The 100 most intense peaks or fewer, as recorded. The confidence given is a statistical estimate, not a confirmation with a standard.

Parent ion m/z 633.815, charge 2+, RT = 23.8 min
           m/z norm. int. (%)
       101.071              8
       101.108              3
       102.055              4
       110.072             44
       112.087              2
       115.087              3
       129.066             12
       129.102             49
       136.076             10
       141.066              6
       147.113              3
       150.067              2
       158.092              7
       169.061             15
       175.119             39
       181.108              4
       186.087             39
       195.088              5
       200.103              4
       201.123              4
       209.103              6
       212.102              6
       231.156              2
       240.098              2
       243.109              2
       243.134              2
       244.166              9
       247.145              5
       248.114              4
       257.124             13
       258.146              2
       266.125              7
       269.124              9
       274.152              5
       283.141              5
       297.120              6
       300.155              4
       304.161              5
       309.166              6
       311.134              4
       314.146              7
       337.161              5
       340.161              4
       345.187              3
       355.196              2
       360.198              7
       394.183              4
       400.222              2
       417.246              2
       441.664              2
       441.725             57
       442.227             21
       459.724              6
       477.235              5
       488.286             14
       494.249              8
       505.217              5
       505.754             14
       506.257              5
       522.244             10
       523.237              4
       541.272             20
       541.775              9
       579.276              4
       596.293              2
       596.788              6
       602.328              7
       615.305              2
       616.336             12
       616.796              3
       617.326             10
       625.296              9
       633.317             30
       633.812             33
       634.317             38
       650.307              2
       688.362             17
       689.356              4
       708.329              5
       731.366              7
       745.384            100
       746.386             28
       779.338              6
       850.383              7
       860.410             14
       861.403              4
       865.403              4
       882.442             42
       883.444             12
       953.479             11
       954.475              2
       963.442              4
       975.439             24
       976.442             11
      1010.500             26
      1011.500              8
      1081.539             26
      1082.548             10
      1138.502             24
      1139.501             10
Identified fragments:
ion	m/z
y7	745.384
y8++	441.725
immonium H	110.072
y8	882.442
b2	186.087
y1	175.119
precursor++ isotope	634.317
precursor++	633.812
y7 isotope	746.386
y11	1081.539
y10	1010.500
y8++ isotope	442.227
y11++	541.272
y6	688.362
b2-NH3	169.061
y10++	505.754
y4	488.286
b3	257.124
y8 isotope	883.444
int(AG)	129.066
y9	953.479
y5	617.326
y11 isotope	1082.548
b6	522.244
y11++ isotope	541.775
precursor-NH3++	625.296
y10 isotope	1011.500
immonium Q	101.071
a6	494.249
b4	314.146
int(GAH)	266.125
a2	158.092
b10	850.383
b4-NH3	297.120
int(AH)	209.103
b9	779.338
y12-NH3++	596.788
y2	304.161
int(AGAH)	337.161
b6-NH3	505.217
int(HG)	195.088
y10++ isotope	506.257
immonium E	102.055
int(QA)	200.103
int(AH-CO)	181.108
immonium R-NH3	112.087
y3	417.246
y12-H2O++	596.293
y9 isotope	954.475
b3-NH3	240.098
int(LE)	243.134
y3-NH3	400.222
ID: GQAGAHGAEALER
Estimated probability: 99%
Runners-up: none in contention
Modifications: none
Formula: C51H83N19O19
Calculated monoisotopic mass: 1265.6113 Da
Residues the ladder does not order: G1-Q2

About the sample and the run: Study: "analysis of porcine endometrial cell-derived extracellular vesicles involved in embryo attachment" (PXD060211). The sample comes from Sus scrofa domesticus. The study asks how hormone treatment of primary porcine endometrial cells changes the protein cargo of their secreted extracellular vesicles and their effect on embryo attachment. Vesicles from untreated cells and from cells treated with diestrus-like estradiol plus progesterone were compared by proteomics, with three biological replicates per group. Recorded for this sample: strain: primary endometrial cells; material: extracellular vesicles from cell culture medium; medium: DMEM without fetal bovine serum. Digestion protease: trypsin. The experiment used Q Exactive as its mass spectrometer.